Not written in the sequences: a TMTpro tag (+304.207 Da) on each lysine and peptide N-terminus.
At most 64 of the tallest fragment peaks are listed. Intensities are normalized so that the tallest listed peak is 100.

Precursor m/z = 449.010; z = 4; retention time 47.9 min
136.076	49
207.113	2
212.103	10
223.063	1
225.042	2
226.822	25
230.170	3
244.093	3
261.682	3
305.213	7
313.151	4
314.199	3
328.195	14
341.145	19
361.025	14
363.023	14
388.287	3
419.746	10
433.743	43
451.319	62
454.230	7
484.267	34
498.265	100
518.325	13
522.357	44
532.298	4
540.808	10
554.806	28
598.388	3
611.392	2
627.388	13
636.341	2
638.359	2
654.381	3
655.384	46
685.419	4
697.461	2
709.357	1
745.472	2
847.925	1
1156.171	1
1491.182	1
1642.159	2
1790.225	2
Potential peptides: {"VNHPNELYAK": "almost certain"}
PTMs: only the fixed ones | Molecular formula: C69[13C]14H131N17[15N]4O22 | Calculated mass: 1792.0129 Da | Bond coverage: 7 of 9 | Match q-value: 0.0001 | Precursor neutral mass: 1792.011 Da | Order not shown by the fragments: V1-N2, P4-N5
Assignments:
136.076 → immonium Y
212.103 → internal PN
244.093 → internal NE
261.682 → y2 2+
305.213 → intact tag
328.195 → b3 2+
341.145 → internal PNE
433.743 → b5 2+
451.319 → y1
454.230 → internal PNEL
498.265 → b6 2+
518.325 → b2
522.357 → y2
554.806 → b7 2+
627.388 → a3
636.341 → b8 2+
638.359 → y8 2+
655.384 → b3
685.419 → y3

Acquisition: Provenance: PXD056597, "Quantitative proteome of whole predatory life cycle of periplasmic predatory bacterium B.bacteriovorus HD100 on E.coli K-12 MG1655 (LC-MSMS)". The sample under study is from Bdellovibrio bacteriovorus HD100. Experimental condition: strain: HD100 and K-12 MG1655; material: cell pellet; genotype: wild type; medium: Ca/HEPES buffer. Proteolysis: trypsin. The instrument was Orbitrap Fusion Lumos.